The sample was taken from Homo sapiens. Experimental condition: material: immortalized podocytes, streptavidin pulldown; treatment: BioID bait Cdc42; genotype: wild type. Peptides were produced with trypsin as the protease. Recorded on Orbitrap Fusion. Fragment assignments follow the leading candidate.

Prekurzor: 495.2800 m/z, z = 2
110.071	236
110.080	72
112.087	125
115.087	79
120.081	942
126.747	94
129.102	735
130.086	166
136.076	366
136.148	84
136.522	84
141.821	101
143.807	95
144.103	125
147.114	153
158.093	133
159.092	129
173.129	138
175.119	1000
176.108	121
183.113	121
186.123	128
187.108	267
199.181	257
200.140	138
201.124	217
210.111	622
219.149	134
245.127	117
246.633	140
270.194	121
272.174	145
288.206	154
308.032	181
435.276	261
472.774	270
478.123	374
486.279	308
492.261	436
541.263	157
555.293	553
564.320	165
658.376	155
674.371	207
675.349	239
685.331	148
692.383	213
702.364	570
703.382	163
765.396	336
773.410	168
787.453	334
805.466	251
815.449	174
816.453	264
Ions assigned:
175.119,y1
288.206,y2
435.276,y3
564.320,y4
692.383,y5
805.466,y6
555.293,b4
702.364,b5
815.449,b6
158.093,y1-NH3
674.371,y5-H2O
675.349,y5-NH3
787.453,y6-H2O
685.331,b5-NH3
270.194,a2
486.279,prec-H2O++
112.087,imm. R-NH3
120.081,imm. F
Sequences that fit:
- [Formyl]-RLQEFLR	0.85
- anything else	0.15
Chemical formula: C44H72N14O12
Calculated mass: 988.5454 Da
Precursor mass error: +0.0 ppm
Share of listed intensity explained: 44%
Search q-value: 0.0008
Neutral mass: 988.545 Da
Stretches of unproven order: none